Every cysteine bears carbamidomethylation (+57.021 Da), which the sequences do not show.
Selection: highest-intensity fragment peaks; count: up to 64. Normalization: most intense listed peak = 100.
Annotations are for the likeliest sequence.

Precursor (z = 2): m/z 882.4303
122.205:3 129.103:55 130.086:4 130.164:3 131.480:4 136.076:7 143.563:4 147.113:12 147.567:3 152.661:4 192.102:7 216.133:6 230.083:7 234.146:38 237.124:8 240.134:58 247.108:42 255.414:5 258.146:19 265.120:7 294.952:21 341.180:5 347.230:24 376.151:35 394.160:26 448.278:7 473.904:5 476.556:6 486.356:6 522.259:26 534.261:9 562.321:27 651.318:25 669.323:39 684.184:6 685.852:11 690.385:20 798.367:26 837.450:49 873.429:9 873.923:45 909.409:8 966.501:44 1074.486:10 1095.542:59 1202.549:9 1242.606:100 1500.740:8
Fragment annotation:
147.113 y1
234.146 y2
347.230 y3
448.278 y4
562.321 y5
690.385 y6
837.450 y7
966.501 y8
1095.542 y9
1242.606 y10
685.852 y11^2
265.120 b2
394.160 b3
522.259 b4
669.323 b5
798.367 b6
1074.486 b8
1202.549 b9
129.103 y1-H2O
130.086 y1-NH3
216.133 y2-H2O
247.108 b2-H2O
376.151 b3-H2O
651.318 b5-H2O
909.409 b7-H2O
237.124 a2
873.429 precursor-H2O^2
873.923 precursor-NH3^2
240.134 int EK-H2O
258.146 int EK
534.261 int EKFE
136.076 immonium Y
Call: YTEKFEEFQNTLSK - 0.99
PTMs: none | Formula: C80H118N18O27 | Theoretical neutral mass: 1762.8414 Da | Precursor mass error: +2.6 ppm | Matched intensity: 90% | Source protein: Alpha-taxilin (TXLNA, P40222) | Position in protein: 390-403 | Organism: Homo sapiens | Order not shown by the fragments: Y1-T2

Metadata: Sample: Homo sapiens. The technique used to fragment the peptides was HCD.